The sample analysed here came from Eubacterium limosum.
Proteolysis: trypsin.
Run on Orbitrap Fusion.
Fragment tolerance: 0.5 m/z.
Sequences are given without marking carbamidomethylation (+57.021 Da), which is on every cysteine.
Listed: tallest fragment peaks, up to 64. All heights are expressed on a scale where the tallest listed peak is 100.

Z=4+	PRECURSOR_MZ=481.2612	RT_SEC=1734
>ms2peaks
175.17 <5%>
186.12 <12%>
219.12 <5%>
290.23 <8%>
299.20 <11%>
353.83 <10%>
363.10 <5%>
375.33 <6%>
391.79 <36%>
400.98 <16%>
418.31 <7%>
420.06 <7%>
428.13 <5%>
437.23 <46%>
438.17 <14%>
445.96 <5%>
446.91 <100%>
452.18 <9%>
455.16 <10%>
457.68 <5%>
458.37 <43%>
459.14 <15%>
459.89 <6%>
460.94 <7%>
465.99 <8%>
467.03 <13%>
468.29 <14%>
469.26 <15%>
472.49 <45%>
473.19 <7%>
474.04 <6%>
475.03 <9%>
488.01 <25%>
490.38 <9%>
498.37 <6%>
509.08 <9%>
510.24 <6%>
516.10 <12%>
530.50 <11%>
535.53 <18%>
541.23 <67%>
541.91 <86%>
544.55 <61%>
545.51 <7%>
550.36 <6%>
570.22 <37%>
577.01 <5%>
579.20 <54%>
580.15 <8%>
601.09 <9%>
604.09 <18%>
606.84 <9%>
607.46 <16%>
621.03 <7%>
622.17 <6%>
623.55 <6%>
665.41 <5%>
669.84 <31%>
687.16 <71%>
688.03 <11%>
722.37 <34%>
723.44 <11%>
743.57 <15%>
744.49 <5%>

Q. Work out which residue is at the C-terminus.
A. Arginine, symbol R.

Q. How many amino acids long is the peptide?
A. 16 residues long.

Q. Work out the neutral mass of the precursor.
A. In daltons, 1921.016, from (m/z − 1.00728) × 4.

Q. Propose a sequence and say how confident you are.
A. RLTTDHLHIIGDIFDR, firm

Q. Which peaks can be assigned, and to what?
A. b(12)++ (687.16); b(9)++ (544.55); y(3) (437.23); b(4) (472.49); b(12)+++ (458.37); y(6) (722.37); b(8)++ (488.01); b(13)++ (743.57); y(3) M+1 (438.17); b(3)++ (186.12); y(6) M+1 (723.44); y(8)++ (475.03); b(10)++ (601.09); y(2) (290.23); y(7)++ (418.31); y(4) (550.36); y(5) (665.41); y(1) (175.17)

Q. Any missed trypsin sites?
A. The number of missed sites is 1: after R1.

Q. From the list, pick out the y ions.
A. y1, y2, y3, y4, y5, y6, y7 and y8.

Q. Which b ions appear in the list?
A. b3, b4, b8, b9, b10, b12 and b13.